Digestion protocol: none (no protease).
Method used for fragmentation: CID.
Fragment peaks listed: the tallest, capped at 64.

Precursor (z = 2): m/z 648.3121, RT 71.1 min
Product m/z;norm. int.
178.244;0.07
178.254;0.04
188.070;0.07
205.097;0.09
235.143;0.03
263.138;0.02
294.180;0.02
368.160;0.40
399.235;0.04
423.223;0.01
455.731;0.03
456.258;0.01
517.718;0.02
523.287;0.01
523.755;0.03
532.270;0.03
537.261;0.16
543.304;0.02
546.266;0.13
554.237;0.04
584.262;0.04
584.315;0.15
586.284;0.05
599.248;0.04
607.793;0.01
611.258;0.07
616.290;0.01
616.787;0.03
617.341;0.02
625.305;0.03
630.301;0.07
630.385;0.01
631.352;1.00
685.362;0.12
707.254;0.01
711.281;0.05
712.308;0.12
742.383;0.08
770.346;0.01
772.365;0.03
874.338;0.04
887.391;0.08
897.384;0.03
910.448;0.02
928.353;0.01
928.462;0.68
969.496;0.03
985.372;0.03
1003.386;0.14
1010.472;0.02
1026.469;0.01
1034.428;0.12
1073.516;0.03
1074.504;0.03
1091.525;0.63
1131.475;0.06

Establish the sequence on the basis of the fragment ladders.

The precursor ion at m/z 648.3121 carries charge 2+, so its neutral mass is 1294.610 Da.

y series, C-terminal residue first, counted from water plus a proton (19.018):
y1 205.097: +186.079 = W
y2 368.160: +163.063 = Y
y3 554.237: +186.077 = W
y4 611.258: +57.021 = G
y5 712.308: +101.050 = T
y7 897.384: +185.076 = a gap that may be A + N, or G + Q (this step gives no order)
y8 1010.472: +113.088 = L/I
From the end of the y ladder to the whole peptide (MH+): 285.14 = a gap that may be E + R, or V + W (this step gives no order)

b ions in order from the N-terminus, measured from a proton (1.007):
b? 399.235: +398.228 = a gap that this step does not resolve
b? 456.258: +57.023 = G
b? 584.315: +128.057 = Q
b? 685.362: +101.047 = T
b? 742.383: +57.021 = G
b? 928.462: +186.079 = W
b? 1091.525: +163.063 = Y
The last b ion falls 186.08 short of MH+ minus water, which corresponds to W

Partial sequence: [285.14]LGQTGWYW. L is written for L/I.

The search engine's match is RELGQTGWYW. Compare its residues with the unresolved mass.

285.14 Da is RE, whose residues add up to 285.144.
Its calculated mass is 1294.609 Da, and the precursor gives 1294.610.

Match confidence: near certain, 99%
Peaks accounted for: 205.10 (y1+) | 368.16 (y2+) | 554.24 (y3+) | 611.26 (y4+) | 712.31 (y5+) | 897.38 (y7+) | 1010.47 (y8+) | 399.24 (b3+) | 456.26 (b4+) | 584.32 (b5+) | 685.36 (b6+) | 742.38 (b7+) | 928.46 (b8+) | 1091.53 (b9+) | 546.27 (b9++) | 910.45 (b8-H2O+) | 455.73 (b8-H2O++) | 1073.52 (b9-H2O+) | 1074.50 (b9-NH3+) | 537.26 (b9-H2O++)
Probably mixed in: VYM[Oxidation]DWYEKF, charge 2, m/z 648.78; its peaks: 263.14 (b2+) | 294.18 (y2+) | 423.22 (y3+) | 586.28 (y4+) | 711.28 (b5+) | 772.37 (y5+) | 874.34 (b6+) | 887.39 (y6+) | 1003.39 (b7+) | 1034.43 (y7+) | 1131.48 (b8+)